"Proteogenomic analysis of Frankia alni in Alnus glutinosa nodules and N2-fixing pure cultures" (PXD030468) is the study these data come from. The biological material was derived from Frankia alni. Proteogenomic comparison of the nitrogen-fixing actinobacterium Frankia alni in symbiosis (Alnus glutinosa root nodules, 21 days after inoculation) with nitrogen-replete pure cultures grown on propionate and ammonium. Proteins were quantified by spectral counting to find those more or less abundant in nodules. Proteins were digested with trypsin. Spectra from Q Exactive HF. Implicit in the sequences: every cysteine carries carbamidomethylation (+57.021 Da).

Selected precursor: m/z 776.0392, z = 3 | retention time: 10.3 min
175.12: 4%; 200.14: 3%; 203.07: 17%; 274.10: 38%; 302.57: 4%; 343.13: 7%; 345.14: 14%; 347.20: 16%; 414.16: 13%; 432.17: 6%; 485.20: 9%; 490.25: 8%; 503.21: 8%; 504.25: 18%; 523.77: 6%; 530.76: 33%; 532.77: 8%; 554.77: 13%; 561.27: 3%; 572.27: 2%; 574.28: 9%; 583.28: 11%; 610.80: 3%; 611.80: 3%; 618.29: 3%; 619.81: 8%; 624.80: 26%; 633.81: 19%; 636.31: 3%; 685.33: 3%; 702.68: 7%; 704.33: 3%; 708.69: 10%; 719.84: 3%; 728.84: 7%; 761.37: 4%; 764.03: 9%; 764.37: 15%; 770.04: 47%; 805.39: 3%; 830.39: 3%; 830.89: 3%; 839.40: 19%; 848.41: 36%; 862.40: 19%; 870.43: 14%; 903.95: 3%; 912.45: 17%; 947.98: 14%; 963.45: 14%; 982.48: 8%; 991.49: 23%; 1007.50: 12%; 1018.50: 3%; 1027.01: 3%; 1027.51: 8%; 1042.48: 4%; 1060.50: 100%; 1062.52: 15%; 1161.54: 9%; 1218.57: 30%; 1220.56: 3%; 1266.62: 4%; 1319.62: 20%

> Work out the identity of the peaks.
1060.50 is y10 | 770.04 is precursor-H2O+++ | 274.10 is b3 | 848.41 is y17++ | 530.76 is y10++ | 1218.57 is y12 | 624.80 is b14-H2O++ | 991.49 is y20++ | 1319.62 is y13 | 862.40 is y8 | 839.40 is y17-H2O++ | 633.81 is b14++ | 504.25 is b11++ | 912.45 is y18++ | 203.07 is b2 | 347.20 is y3 | 764.37 is y15++ | 1062.52 is y22++ | 963.45 is y9 | 345.14 is b4 | 870.43 is b10 | 947.98 is y19++ | 414.16 is b5-H2O | 554.77 is b12++ | 1007.50 is b11 | 583.28 is b13++ | 708.69 is y22+++ | 574.28 is b13-H2O++ | 1161.54 is y11 | 485.20 is b6-H2O | 982.48 is y20-H2O++ | 503.21 is b6 | 728.84 is y14++ | 432.17 is b5 | 1266.62 is b14 | 761.37 is b17++ | 1042.48 is y10-H2O | 175.12 is y1 | 704.33 is y6 | 1027.01 is y21++ | 200.14 is internal AK | 719.84 is y14-H2O++ | 903.95 is y18-NH3++ | 805.39 is y7 | 1018.50 is y21-NH3++ | 572.27 is y11-H2O++

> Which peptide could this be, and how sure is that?
SDAASAKPAAHTGTPTGTQNDATR (0.99)